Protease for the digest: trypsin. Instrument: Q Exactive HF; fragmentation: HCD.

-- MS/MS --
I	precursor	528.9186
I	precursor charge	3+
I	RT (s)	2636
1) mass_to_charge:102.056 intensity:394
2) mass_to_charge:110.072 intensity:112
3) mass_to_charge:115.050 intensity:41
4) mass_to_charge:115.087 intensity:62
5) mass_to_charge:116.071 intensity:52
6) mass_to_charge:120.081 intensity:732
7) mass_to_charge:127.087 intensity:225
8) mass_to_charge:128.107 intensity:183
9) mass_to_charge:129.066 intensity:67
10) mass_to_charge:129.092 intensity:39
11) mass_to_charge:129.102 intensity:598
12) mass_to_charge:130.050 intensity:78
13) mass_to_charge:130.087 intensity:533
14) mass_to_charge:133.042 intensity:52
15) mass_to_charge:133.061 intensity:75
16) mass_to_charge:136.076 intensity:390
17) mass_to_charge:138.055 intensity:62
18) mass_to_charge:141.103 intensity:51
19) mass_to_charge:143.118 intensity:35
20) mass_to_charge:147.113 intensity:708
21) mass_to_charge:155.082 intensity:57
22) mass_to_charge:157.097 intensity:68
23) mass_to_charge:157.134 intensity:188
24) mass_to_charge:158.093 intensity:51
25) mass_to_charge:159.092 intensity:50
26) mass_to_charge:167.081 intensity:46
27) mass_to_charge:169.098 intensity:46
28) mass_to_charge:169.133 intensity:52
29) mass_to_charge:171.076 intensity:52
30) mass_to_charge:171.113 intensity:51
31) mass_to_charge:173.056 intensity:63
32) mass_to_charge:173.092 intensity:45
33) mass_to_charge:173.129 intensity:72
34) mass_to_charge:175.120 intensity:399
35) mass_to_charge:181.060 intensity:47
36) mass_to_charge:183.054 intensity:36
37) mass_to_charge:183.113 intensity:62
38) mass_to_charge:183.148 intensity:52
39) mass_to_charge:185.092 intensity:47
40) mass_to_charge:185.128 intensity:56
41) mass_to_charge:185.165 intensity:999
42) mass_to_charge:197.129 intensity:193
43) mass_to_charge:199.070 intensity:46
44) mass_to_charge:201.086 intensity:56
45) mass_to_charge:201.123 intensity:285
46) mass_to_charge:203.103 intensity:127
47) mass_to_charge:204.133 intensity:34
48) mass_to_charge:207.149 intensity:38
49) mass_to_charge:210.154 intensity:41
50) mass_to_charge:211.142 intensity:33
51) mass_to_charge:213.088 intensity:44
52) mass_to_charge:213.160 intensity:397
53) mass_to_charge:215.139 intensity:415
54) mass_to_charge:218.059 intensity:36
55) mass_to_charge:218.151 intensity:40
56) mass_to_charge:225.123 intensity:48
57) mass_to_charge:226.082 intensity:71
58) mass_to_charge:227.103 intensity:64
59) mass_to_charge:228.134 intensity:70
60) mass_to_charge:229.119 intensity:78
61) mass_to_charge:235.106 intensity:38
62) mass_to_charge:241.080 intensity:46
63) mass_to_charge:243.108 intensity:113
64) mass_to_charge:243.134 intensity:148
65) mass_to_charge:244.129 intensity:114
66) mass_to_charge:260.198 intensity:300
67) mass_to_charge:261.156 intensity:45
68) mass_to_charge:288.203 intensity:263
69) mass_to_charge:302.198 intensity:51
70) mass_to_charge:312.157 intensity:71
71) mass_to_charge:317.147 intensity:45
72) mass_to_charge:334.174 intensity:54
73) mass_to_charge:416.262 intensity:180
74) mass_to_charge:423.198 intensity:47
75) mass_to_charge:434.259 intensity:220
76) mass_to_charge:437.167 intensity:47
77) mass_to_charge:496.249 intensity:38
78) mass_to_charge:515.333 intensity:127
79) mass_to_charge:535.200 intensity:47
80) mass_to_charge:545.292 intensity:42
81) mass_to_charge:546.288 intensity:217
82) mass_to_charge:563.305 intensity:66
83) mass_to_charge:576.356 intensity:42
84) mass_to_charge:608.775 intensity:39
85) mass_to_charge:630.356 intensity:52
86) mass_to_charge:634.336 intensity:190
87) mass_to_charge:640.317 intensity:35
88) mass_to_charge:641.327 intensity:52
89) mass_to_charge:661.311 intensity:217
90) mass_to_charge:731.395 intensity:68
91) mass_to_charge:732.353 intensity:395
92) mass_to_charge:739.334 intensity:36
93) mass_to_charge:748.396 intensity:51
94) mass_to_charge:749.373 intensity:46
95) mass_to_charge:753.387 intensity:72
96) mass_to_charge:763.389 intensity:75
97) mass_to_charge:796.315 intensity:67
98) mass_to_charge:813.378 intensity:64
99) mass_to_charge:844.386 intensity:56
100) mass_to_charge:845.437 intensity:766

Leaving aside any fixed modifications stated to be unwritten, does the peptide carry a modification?
No modification to report.

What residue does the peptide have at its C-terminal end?
Lysine, K.

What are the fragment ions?
147.113: y1 +K, 260.198: y2 +L, 434.259: y4 +SS, 563.305: y5 +E, 634.336: y6 +A, 763.389: y7 +E, 203.103: b2 +TT, 317.147: b3 +N, 129.102: y1-H2O, 130.087: y1-NH3, 545.292: y5-H2O, 185.092: b2-H2O, 102.056: imm E, 120.081: imm F

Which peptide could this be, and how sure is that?
  TTNQFTEEAESSLK (confidence 99%)

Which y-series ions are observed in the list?
y1, y2, y4, y5, y6 and y7.

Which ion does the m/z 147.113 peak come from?
m/z 147.113 corresponds to y1, i.e. the last residue (K), charge 1+.